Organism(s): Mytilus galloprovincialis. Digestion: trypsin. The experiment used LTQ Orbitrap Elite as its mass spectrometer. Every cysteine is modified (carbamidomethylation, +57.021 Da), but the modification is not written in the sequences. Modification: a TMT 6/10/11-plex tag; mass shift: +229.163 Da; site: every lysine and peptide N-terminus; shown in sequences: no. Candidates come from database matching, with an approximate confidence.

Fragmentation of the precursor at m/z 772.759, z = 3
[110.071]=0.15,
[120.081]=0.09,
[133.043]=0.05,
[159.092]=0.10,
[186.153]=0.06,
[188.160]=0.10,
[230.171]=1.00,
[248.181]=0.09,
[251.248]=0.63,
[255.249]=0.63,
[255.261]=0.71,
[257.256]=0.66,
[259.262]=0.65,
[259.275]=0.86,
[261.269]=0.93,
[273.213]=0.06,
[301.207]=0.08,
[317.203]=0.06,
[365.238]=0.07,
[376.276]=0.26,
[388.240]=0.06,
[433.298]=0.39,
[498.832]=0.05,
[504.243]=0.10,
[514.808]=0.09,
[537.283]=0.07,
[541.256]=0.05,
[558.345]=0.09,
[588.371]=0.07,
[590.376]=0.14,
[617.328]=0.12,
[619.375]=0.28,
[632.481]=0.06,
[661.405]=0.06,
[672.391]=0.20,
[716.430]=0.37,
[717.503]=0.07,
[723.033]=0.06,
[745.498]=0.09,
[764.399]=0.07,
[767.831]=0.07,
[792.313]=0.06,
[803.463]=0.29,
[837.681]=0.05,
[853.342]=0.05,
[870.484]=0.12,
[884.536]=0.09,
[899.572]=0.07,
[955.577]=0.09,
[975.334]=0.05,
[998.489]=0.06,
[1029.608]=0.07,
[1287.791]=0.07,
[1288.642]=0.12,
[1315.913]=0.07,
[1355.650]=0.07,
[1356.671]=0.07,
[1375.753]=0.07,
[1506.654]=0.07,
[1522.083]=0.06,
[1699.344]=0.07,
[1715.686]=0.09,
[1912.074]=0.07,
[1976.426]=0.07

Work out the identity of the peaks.
imm(W) = 159.092, intact tag = 230.171, a1 = 273.213, b1 = 301.207, y1 = 376.276, b2 = 388.240, y2 = 433.298, b6 2+ = 514.808, y3 = 619.375, y4 = 716.430, a3 = 717.503, b3 = 745.498, y5 = 803.463, b5 = 899.572, y9 = 1288.642

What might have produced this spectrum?
  ASKPGEPSWDSPWGK	almost certain

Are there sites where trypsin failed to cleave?
Count: 0.

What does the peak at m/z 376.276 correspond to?
At m/z 376.276: y1, corresponding to the last residue (K), charge 1+.